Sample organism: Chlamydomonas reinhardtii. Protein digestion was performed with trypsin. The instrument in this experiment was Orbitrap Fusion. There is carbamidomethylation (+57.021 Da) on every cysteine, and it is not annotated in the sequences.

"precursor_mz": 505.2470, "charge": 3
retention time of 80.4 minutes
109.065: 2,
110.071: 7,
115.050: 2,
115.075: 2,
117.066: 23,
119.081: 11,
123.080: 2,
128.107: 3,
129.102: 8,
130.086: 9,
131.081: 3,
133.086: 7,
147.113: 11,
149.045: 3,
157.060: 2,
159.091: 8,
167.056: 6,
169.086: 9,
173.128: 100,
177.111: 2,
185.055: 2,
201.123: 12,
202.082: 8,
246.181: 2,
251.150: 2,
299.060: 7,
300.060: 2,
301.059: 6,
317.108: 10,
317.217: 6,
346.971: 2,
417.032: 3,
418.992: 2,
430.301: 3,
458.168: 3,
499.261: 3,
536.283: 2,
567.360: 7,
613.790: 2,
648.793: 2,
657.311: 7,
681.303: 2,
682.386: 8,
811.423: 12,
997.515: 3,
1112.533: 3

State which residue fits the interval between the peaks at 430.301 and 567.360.
Taking the difference yields 137.059, in agreement with histidine (H), residue mass 137.059.

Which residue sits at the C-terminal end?
K = lysine.

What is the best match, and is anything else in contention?
* SISNDWEDHLAVK [0.99]

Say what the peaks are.
110.071 [immonium H], 129.102 [y1-H2O], 130.086 [y1-NH3], 147.113 [y1], 159.091 [immonium W], 173.128 [a2], 201.123 [b2], 202.082 [int SN], 246.181 [y2], 251.150 [int HL], 317.108 [int SND], 317.217 [y3], 430.301 [y4], 499.261 [y8^2], 567.360 [y5], 613.790 [y10^2], 648.793 [y11-NH3^2], 657.311 [y11^2], 682.386 [y6], 811.423 [y7], 997.515 [y8], 1112.533 [y9]